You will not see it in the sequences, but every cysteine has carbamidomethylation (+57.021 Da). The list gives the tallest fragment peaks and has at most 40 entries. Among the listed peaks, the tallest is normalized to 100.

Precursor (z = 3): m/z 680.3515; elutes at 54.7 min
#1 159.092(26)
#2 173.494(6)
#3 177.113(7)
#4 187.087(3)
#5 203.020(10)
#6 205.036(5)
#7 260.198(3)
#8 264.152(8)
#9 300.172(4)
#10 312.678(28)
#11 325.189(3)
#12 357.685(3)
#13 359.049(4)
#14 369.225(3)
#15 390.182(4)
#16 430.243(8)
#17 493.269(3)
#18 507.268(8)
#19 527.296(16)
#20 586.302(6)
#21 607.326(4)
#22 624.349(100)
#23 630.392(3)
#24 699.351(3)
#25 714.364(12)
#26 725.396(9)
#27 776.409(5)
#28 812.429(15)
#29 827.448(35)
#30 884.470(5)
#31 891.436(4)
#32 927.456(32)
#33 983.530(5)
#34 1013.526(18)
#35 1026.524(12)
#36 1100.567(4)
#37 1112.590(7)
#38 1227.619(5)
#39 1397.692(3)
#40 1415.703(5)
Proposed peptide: KTCPVQLWVDSTPPPGTR
Chance of being right: 99%
Not ruled out: -
Mods: only the fixed ones | Theoretical neutral mass: 2038.0306 Da | Intensity explained: 84% | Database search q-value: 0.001 | From protein: Cellular tumor antigen p53 (TP53, P04637) | Species: Homo sapiens | Neutral mass: 2038.033 Da
Interpreted peaks: 430.24 = y4, 527.30 = y5, 264.15 = y5 2+, 624.35 = y6, 312.68 = y6 2+, 725.40 = y7, 812.43 = y8, 927.46 = y9, 1026.52 = y10, 390.18 = b3, 586.30 = b5, 714.36 = b6, 357.69 = b6 2+, 827.45 = b7, 1013.53 = b8, 507.27 = b8 2+, 1112.59 = b9, 1227.62 = b10, 1415.70 = b12, 607.33 = y6-NH3, 1397.69 = b12-H2O, 699.35 = b12-H2O 2+, 300.17 = int LW, 325.19 = int PVQ, 159.09 = W immonium

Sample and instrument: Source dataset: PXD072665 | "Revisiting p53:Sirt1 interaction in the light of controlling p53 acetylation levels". The sample was prepared from Homo sapiens. Recorded for this sample: material: recombinant acetylated p53 with Sirt1; genotype: p53 wild type (tetrameric), acetylated by p300; treatment: Sirt1 deacetylation with NAD+; time: 0 min after Sirt1 addition; extract: ArgC digest. These are HCD spectra.